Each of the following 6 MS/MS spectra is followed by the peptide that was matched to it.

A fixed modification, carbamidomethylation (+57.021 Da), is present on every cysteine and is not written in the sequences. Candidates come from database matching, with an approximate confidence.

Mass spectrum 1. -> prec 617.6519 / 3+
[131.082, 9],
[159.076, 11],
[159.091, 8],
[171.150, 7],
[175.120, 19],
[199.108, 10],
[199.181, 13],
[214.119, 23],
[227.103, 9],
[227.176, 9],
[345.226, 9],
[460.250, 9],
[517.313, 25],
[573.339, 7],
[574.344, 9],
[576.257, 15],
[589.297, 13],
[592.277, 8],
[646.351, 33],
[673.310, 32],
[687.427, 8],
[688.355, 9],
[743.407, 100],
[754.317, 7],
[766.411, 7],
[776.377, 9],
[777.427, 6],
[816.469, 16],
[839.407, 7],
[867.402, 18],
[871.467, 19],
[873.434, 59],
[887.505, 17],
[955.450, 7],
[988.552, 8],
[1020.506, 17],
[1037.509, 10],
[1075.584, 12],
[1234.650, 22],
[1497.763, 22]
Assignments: 175.120 = y1 | 517.313 = y5 | 592.277 = PHDEL internal | 646.351 = y6 | 743.407 = y7 | 754.317 = b7 | 839.407 = a8 | 867.402 = b8 | 871.467 = y9 | 1037.509 = b10
Best hit: GAFPHDELIGAPEGSVVR 90%
Formula: C82H127N23O26 | Precursor mass error: +0.9 ppm | Order not shown by the fragments: G1-E7, G14-V17

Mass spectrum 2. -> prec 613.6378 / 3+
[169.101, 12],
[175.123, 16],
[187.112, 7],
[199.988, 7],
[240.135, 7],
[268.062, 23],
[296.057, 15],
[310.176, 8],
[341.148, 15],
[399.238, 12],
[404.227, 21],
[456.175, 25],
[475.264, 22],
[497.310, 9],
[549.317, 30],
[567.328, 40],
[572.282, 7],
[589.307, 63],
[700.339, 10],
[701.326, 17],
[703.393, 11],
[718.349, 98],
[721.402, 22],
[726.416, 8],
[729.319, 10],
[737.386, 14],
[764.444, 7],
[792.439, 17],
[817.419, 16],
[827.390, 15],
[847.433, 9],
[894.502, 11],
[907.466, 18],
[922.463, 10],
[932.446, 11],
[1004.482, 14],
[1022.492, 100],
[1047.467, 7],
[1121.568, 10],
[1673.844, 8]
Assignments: 240.135 = b4-NH3^2+ | 341.148 = PGAD internal | 399.238 = b3 | 404.227 = y3 | 456.175 = PGADD internal | 475.264 = y4 | 549.317 = b5-H2O | 567.328 = b5 | 572.282 = y5-NH3 | 589.307 = y5 | 700.339 = y6-H2O | 701.326 = y6-NH3 | 703.393 = b7-H2O | 718.349 = y6 | 721.402 = b7 | 764.444 = a8 | 792.439 = b8 | 817.419 = y7 | 907.466 = b9 | 932.446 = y8 | 1004.482 = b10-H2O | 1022.492 = b10 | 1047.467 = y9 | 1121.568 = b11
Best hit: ELRPAPGADDVENATQR 99%
Formula: C75H123N25O29 | Precursor mass error: -0.2 ppm | Order not shown by the fragments: E1-R3, P4-A5, P6-G7, T15-R17

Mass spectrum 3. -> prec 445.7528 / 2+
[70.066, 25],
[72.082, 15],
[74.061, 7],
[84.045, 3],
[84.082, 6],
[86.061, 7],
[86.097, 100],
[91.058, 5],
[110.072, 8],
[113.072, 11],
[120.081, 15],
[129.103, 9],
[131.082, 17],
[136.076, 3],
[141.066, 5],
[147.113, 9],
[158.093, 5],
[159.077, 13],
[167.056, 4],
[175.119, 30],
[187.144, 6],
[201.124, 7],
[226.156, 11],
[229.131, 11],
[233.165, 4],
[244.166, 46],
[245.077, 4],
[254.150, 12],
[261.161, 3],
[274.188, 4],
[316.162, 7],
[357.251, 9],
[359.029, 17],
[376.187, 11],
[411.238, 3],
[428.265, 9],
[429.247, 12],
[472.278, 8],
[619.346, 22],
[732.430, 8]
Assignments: 70.066 = immonium P | 74.061 = immonium T | 84.082 = immonium K-NH3 | 86.097 = immonium L/I | 120.081 = immonium F | 129.103 = y1-H2O | 131.082 = a2 | 141.066 = b2-H2O | 147.113 = y1 | 159.077 = b2 | 226.156 = y2-H2O | 233.165 = LF-CO internal | 244.166 = y2 | 254.150 = b3-H2O | 261.161 = LF internal | 357.251 = y3 | 376.187 = LFD internal | 472.278 = y4 | 619.346 = y5 | 732.430 = y6
Best hit: GTLFDLPK 99%
Formula: C42H67N9O12 | Precursor mass error: +0.1 ppm | Order not shown by the fragments: G1-T2

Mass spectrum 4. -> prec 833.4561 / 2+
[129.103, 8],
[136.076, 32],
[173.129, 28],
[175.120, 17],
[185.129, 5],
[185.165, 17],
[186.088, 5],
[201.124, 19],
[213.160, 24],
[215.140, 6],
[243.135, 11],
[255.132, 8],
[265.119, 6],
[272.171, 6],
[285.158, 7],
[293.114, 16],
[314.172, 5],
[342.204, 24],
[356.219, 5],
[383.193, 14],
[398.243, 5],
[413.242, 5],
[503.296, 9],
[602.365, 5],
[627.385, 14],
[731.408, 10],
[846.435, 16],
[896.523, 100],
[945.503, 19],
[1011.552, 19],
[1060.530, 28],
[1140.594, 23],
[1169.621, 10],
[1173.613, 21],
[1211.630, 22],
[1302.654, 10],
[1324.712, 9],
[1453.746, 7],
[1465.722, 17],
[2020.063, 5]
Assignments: 175.120 = y1 | 185.129 = LA internal | 185.165 = a2 | 213.160 = b2 | 215.140 = LE-CO internal | 243.135 = LE internal | 314.172 = ELA internal | 342.204 = b3 | 356.219 = LEL internal | 627.385 = y5 | 896.523 = y8 | 1011.552 = y9 | 1140.594 = y10 | 1211.630 = y11 | 1324.712 = y12 | 1453.746 = y13
Best hit: VLELAEDPATPLLER 99%
Formula: C74H124N18O25 | Precursor mass error: -0.5 ppm | Order not shown by the fragments: V1-L2, P8-T10, P11-E14

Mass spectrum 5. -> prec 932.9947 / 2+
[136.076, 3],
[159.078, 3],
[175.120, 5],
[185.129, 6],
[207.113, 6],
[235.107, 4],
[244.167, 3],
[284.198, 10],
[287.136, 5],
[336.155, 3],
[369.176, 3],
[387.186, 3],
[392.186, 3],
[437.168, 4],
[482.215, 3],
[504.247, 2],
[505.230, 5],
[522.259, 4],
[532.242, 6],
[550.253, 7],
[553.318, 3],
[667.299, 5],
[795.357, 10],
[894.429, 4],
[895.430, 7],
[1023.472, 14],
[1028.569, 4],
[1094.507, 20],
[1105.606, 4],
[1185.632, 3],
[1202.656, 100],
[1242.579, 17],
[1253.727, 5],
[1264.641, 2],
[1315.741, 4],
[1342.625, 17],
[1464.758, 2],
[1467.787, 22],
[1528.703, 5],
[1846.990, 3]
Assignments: 136.076 = immonium Y | 159.078 = b2 | 175.120 = y1 | 185.129 = LA internal | 284.198 = LAV internal | 287.136 = QSA internal | 336.155 = ATY internal | 392.186 = YDL internal | 437.168 = b4 | 522.259 = a5 | 532.242 = b5-H2O | 550.253 = b5 | 1105.606 = y10 | 1185.632 = y11-NH3 | 1202.656 = y11 | 1315.741 = y12
Best hit: GTYDLIPPQSATYLAVR 90%
Formula: C85H133N21O26 | Precursor mass error: +1.0 ppm | Order not shown by the fragments: G1-T2, Y3-D4, P8-V16

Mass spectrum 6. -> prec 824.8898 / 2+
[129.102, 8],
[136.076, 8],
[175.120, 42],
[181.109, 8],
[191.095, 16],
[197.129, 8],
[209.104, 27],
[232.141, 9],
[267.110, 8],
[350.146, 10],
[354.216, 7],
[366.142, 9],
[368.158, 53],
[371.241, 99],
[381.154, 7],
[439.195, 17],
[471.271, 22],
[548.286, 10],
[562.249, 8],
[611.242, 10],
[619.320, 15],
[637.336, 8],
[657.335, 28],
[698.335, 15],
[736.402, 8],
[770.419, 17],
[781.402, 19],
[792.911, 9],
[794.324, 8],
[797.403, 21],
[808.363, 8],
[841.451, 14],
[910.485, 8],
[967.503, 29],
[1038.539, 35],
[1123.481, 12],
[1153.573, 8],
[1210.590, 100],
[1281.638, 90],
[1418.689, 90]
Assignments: 136.076 = immonium Y | 175.120 = y1 | 181.109 = HA-CO internal | 209.104 = HA internal | 267.110 = EH internal | 350.146 = b3-H2O | 368.158 = b3 | 381.154 = HAGD internal | 439.195 = b4 | 611.242 = b6 | 698.335 = y5 | 797.403 = y6 | 910.485 = y7 | 967.503 = y8 | 1038.539 = y9 | 1153.573 = y10 | 1210.590 = y11 | 1281.638 = y12 | 1418.689 = y13
Best hit: TEHAGDAGIVYCLSR 99%
Formula: C69H109N21O24S | Precursor mass error: -1.5 ppm | Order not shown by the fragments: T1-E2, Y11-S14

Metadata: Organism of origin: Streptomyces rimosus subsp. rimosus. Digested with trypsin. For these measurements the instrument was Q Exactive HF. Fragment peaks have been charge-reduced to 1+ wherever their charge could be determined.